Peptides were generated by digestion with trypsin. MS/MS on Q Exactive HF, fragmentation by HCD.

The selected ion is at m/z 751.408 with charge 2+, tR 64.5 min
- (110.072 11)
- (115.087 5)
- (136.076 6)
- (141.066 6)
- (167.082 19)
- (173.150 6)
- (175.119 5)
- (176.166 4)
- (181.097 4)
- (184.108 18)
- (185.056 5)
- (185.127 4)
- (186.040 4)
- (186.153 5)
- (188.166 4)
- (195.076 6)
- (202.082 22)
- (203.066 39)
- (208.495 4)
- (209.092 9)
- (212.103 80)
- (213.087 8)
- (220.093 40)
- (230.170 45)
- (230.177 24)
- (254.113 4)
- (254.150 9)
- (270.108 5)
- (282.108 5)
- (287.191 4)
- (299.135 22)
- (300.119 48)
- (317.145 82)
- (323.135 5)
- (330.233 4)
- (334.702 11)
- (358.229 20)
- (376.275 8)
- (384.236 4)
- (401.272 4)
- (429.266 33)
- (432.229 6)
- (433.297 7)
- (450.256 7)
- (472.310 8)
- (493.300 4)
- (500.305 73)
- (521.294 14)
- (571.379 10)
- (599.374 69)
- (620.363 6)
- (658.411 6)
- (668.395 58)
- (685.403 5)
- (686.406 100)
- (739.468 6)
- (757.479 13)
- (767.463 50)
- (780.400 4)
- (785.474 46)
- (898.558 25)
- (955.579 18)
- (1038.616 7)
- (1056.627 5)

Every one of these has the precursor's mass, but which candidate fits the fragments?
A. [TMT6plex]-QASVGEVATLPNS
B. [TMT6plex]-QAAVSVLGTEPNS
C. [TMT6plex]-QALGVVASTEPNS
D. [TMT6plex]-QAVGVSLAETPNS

Choice B ([TMT6plex]-QAAVSVLGTEPNS). The matched b and y ions number 4 for A, 11 for B, 7 for C and 5 for D.

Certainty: 99%
Fragment assignments:
ion	m/z
y2+	220.093
y3+	317.145
b1+	358.229
b2+	429.266
b3+	500.305
b4+	599.374
b5+	686.406
b6+	785.474
b7+	898.558
b8+	955.579
b9+	1056.627
y2-H2O+	202.082
y2-NH3+	203.066
y3-H2O+	299.135
y3-NH3+	300.119
b5-H2O+	668.395
b6-H2O+	767.463
b9-H2O+	1038.616
a1+	330.233
a2+	401.272
a3+	472.310
a4+	571.379
a5+	658.411
a6+	757.479
internal PN-CO	184.108
internal PN	212.103
cleaved tag	230.170